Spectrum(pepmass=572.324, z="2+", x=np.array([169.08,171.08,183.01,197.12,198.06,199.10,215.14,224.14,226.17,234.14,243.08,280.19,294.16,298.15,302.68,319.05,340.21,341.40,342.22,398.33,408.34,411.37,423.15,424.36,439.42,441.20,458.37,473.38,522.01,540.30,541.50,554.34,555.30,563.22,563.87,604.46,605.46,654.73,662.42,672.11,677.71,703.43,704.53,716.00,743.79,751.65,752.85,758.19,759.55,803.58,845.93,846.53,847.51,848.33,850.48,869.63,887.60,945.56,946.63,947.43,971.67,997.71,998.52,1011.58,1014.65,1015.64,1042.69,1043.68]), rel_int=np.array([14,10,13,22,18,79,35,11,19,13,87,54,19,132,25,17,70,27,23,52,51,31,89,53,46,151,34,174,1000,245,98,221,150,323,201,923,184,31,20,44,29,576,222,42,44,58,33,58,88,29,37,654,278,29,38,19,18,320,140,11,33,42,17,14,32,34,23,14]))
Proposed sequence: TPVE(me)VPVGGFK, 90%
Modified residues: methylation on E4 | Theoretical neutral mass: 1142.6336 Da | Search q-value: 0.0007
Peak identities:
| m/z | ion |
|---|---|
| 171.08 | a2 |
| 199.10 | b2 |
| 280.19 | b3-18 |
| 294.16 | y2 |
| 298.15 | b3 |
| 302.68 | y6^2+ |
| 408.34 | y4 |
| 423.15 | b4-18 |
| 441.20 | b4 |
| 473.38 | y9^2+ |
| 522.01 | y10^2+ |
| 540.30 | b5 |
| 563.22 | prec-18^2+ |
| 604.46 | y6 |
| 605.46 | y6 M+1 |
| 703.43 | y7 |
| 704.53 | y7 M+1 |
| 846.53 | y8 |
| 847.51 | y8 M+1 |
| 850.48 | b9 |
| 945.56 | y9 |
| 946.63 | y9 M+1 |
| 1042.69 | y10 |
| 1043.68 | y10 M+1 |

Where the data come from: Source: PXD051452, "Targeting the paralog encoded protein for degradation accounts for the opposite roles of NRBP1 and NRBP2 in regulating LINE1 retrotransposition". The biological source of the sample is Homo sapiens. Proteins were digested with trypsin. MS2 resolution: low (0.5 m/z tolerance).